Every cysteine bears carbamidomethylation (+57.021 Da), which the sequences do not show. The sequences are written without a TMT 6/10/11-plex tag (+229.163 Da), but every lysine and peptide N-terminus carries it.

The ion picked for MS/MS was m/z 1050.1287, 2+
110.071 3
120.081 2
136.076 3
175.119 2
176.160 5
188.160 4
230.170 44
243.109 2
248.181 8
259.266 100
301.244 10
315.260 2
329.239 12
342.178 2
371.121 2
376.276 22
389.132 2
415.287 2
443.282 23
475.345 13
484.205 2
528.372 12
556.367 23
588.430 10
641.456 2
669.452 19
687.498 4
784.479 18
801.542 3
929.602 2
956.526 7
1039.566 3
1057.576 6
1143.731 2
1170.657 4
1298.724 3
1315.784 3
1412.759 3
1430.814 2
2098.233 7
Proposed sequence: VNLIN[+0.9840]GDTLQNVIVK, probability 99%
Modifications: deamidation on N5
Precursor mass error: +1.2 ppm
Explained intensity: 65%
Bond coverage: 13 of 14
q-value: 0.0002
Organism: Bacillus subtilis
Residues whose order the peaks leave open: G6-D7
Fragment annotation: y1 +K = 376.276, y2 +V = 475.345, y3 +I = 588.430, y4 +V = 687.498, y5 +N = 801.542, y6 +Q = 929.602, y8 +TL = 1143.731, y10 +GD = 1315.784, y11 +N[+0.9840] = 1430.814, b1 +V = 329.239, b2 +N = 443.282, b3 +L = 556.367, b4 +I = 669.452, b5 +N[+0.9840] = 784.479, b7 +GD = 956.526, b8 +T = 1057.576, b9 +L = 1170.657, b10 +Q = 1298.724, b11 +N = 1412.759, b8-H2O = 1039.566, a1 = 301.244, a2 = 415.287, a3 = 528.372, a4 = 641.456, internal QN = 243.109, internal QNV = 342.178, internal N[+0.9840]GDT = 389.132, tag ion = 230.170

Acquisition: Species of origin: Bacillus subtilis PY79. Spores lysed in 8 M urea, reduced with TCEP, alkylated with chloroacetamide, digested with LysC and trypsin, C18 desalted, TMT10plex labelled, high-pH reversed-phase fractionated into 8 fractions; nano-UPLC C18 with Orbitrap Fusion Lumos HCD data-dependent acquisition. Recorded for this sample: strain: PY79; material: mature spores; extract: high pH reversed-phase peptide fraction; fraction: 5. Protein digestion was performed with trypsin.